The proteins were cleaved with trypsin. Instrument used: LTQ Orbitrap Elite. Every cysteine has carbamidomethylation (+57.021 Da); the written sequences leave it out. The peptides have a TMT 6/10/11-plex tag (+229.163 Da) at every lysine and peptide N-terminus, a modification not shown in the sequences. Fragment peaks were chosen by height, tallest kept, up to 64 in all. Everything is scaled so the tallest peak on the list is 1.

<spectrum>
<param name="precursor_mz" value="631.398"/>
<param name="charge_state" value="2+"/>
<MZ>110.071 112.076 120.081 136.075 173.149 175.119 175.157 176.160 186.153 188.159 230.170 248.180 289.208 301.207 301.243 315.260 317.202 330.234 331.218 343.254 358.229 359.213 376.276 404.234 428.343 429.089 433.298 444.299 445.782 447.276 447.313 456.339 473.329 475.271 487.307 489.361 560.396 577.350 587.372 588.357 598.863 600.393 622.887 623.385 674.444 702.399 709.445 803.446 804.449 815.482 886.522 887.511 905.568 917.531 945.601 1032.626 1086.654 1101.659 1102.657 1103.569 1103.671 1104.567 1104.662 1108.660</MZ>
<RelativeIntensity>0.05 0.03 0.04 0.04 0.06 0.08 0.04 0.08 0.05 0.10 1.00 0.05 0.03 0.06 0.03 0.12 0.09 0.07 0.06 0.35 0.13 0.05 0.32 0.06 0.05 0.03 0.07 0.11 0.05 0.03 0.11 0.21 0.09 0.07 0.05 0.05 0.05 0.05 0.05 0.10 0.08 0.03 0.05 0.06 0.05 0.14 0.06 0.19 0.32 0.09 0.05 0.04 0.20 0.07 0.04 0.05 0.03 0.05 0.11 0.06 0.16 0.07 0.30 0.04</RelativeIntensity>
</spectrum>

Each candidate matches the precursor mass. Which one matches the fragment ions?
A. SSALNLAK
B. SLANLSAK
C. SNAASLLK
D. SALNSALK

Option A, SSALNLAK. Matches among the b and y ions: 12 for A, 6 for B, 5 for C and 7 for D.

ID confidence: 0.99
Annotated peaks: 230.170 = whole tag | 289.208 = a1 | 317.202 = b1 | 376.276 = y1 | 404.234 = b2 | 447.276 = a3 | 447.313 = y2 | 475.271 = b3 | 560.396 = y3 | 588.357 = b4 | 622.887 = prec-NH3++ | 623.385 = prec-NH3++ 13C | 674.444 = y4 | 702.399 = b5 | 815.482 = b6 | 886.522 = b7 | 945.601 = y7